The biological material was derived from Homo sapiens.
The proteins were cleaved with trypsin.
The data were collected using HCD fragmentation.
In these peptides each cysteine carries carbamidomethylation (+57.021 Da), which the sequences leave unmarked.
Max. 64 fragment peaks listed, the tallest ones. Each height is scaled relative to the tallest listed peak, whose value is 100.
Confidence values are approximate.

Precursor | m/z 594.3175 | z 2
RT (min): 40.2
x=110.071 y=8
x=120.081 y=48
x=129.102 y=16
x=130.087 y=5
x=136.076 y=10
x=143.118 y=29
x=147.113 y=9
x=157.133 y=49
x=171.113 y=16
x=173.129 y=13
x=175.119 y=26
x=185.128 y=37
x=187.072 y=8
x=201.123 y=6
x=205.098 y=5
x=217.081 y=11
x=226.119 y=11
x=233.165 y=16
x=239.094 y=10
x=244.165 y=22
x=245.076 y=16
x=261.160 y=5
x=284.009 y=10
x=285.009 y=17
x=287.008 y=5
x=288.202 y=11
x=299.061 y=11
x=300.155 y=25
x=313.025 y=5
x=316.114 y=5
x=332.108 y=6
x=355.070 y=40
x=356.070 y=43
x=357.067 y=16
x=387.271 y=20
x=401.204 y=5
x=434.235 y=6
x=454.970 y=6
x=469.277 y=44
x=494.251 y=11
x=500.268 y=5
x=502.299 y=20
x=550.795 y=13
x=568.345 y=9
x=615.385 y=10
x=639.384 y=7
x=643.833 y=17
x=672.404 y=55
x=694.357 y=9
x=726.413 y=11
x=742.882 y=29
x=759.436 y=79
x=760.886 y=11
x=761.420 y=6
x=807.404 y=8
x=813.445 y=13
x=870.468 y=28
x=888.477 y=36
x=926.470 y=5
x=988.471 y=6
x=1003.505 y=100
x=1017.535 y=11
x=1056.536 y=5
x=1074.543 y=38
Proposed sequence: LADQ(deam)SGLDVIR
Assignment confidence: confident, 99%
Not ruled out: nothing close
Monoisotopic mass: 1186.6194 Da; Precursor error: +0.9 ppm; Organism: Homo sapiens; Observed mass: 1186.620 Da
Fragment assignments: 1003.51 -> y9, 759.44 -> y7, 672.40 -> y6, 157.13 -> a2, 1074.54 -> y10, 185.13 -> b2, 888.48 -> y8, 143.12 -> internal-GL-CO, 870.47 -> y8-H2O, 175.12 -> y1, 300.16 -> b3, 387.27 -> y3, 502.30 -> y4, 245.08 -> internal-DQ(deam), 171.11 -> internal-GL, 288.20 -> y2, 217.08 -> internal-Q(deam)S, 615.39 -> y5, 187.07 -> internal-AD, 332.11 -> internal-DQ(deam)S, 316.11 -> internal-ADQ(deam), 1056.54 -> y10-H2O